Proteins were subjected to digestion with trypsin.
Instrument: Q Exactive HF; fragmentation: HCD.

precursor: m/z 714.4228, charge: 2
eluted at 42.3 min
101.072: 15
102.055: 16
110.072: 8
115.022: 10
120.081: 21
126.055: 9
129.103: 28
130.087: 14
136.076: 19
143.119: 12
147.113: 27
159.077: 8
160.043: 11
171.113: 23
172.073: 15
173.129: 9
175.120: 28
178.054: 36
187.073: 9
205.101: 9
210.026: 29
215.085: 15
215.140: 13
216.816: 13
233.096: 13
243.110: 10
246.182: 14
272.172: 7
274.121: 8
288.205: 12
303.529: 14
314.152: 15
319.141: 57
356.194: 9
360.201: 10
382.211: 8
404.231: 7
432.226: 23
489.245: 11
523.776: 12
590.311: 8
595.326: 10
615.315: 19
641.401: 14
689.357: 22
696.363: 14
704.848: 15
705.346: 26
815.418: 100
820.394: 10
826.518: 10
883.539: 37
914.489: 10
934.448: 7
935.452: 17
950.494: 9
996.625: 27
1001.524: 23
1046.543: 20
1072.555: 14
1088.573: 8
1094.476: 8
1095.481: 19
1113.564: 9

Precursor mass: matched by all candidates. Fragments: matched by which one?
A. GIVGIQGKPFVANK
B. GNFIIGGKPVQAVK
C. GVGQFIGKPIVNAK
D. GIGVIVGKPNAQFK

Selected: B, GNFIIGGKPVQAVK. Number of matched b and y ions: 2 for A, 9 for B, 4 for C and 2 for D.

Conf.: high
Explained peaks: 101.07 [imm(Q)]; 120.08 [imm(F)]; 129.10 [y1-H2O]; 130.09 [y1-NH3]; 147.11 [y1]; 172.07 [b2]; 246.18 [y2]; 319.14 [b3]; 404.23 [a4]; 432.23 [b4]; 641.40 [y6]; 826.52 [y8]; 883.54 [y9]; 996.63 [y10]
Probably co-isolated: MTVC(cam)NMSIEGGAR (2+, m/z 713.32): 175.12 [y1]; 233.10 [b2]; 360.20 [y4]; 489.25 [y5]; 689.36 [y7]; 934.45 [y9]; 1094.48 [y10]